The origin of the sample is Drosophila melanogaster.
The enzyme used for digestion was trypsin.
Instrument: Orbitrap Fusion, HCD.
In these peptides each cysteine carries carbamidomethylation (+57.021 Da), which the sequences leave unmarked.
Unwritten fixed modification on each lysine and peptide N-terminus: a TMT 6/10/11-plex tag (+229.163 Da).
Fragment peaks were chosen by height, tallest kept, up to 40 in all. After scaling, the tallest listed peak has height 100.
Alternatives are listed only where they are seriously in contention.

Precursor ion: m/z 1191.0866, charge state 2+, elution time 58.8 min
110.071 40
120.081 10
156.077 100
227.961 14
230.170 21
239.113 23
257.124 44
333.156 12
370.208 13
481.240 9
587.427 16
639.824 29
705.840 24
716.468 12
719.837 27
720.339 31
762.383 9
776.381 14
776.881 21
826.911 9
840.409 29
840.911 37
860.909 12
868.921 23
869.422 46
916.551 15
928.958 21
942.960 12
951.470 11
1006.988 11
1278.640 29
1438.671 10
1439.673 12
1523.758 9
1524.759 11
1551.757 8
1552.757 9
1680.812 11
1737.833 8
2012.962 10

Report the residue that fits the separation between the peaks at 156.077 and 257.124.
Observed difference: 101.047. Matching residue: threonine (T). Residue mass: 101.048.

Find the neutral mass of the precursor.
2380.159 Da, i.e. (m/z − 1.00728) × 2.

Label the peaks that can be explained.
{"110.071": "imm(H)", "120.081": "imm(F)", "156.077": "y1", "230.170": "cleaved tag", "239.113": "y2-H2O", "257.124": "y2", "333.156": "int. QGF", "370.208": "y3", "481.240": "y4-NH3", "587.427": "b1", "716.468": "b2", "719.837": "b8++", "720.339": "b8++ isotope", "776.381": "b9++", "776.881": "b9++ isotope", "840.409": "b10++", "840.911": "b10++ isotope", "868.921": "b11++", "869.422": "b11++ isotope", "916.551": "b4", "1278.640": "b7", "1438.671": "b8", "1439.673": "b8 isotope", "1523.758": "a9", "1524.759": "a9 isotope", "1551.757": "b9", "1552.757": "b9 isotope"}

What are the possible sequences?
KEAESCDCLQGFQLTH (prob. 99%)

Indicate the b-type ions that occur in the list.
b1, b2, b4, b7, b8, b9, b10 and b11.